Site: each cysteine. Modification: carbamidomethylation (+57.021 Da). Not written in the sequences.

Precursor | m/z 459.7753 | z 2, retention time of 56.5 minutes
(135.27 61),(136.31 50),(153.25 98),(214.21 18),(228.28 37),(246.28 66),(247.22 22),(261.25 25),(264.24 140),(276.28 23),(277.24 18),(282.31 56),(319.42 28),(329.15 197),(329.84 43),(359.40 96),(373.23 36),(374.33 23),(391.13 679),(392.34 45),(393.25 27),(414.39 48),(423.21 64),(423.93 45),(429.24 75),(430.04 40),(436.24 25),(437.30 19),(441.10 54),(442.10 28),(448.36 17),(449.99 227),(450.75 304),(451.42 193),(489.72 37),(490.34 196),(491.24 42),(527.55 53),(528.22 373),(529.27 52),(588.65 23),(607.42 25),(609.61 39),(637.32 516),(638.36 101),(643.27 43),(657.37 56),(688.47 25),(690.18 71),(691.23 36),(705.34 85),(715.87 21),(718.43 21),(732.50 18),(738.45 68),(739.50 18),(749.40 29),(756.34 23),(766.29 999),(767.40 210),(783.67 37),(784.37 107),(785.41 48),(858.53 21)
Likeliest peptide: R[+6.0201]LDVFEK[+6.0201]
Assignment confidence: secure, 99%
Monoisotopic mass: 917.5373 Da
Bond coverage: 6 of 6
Protein: 26S proteasome non-ATPase regulatory subunit 1 (Psmd1, Q3TXS7)
Residues: 159-165
Fragment ions: 153.25 is y_1, 282.31 is y_2, 429.24 is y_3, 528.22 is y_4, 643.27 is y_5, 756.34 is y_6, 276.28 is b_2, 391.13 is b_3, 490.34 is b_4, 637.32 is b_5, 766.29 is b_6, 264.24 is y_2-H2O, 373.23 is b_3-H2O, 749.40 is b_6-NH3, 450.75 is precursor-H2O++, 491.24 is b_4 M+1, 529.27 is y_4 M+1, 638.36 is b_5 M+1, 767.40 is b_6 M+1

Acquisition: The sample analysed here came from Mus musculus. Sample details: strain: TtT/GF; material: cultured cells; silac mix: vehicle (light) and TGFβ (heavy); fraction: fraction 11. The protein sample was treated with trypsin for digestion. Tandem mass spectra were obtained on LTQ Orbitrap. Expect fragment mass errors of up to 0.5 m/z.